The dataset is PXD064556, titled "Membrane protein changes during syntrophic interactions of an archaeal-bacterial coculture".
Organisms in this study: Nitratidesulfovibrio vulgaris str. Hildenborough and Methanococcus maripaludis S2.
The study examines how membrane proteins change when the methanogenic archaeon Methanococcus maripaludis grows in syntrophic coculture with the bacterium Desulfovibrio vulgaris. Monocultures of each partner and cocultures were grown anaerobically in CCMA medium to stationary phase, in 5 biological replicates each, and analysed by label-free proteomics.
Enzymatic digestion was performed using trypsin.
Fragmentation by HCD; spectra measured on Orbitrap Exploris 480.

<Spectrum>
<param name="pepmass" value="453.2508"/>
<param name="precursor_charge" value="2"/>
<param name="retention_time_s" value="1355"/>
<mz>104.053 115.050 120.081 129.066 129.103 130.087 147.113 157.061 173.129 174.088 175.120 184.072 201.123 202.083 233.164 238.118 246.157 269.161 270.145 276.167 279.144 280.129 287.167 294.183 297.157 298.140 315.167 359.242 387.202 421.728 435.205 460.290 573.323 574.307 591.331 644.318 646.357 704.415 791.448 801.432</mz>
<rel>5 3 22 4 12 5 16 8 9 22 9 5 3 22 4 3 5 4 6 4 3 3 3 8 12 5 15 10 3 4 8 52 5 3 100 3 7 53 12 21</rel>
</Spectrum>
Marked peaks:
591.331	y5
704.415	y6
460.290	y4
174.088	a2
202.083	b2
315.167	b3
297.157	b3-H2O
791.448	y7
359.242	y3
175.120	y1
173.129	internal-SL-CO
298.140	b3-NH3
104.053	immonium M
184.072	b2-H2O
246.157	y2
573.323	y5-H2O
201.123	internal-SL
574.307	y5-NH3
Peptide: NSLMTLAR [0.99]
Modifications: none; Bonds covered: 7 of 7; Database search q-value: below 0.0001; Source protein: Branched-chain-amino-acid aminotransferase (ilvE, Q725L6); Species: Nitratidesulfovibrio vulgaris; Measured neutral mass: 904.487 Da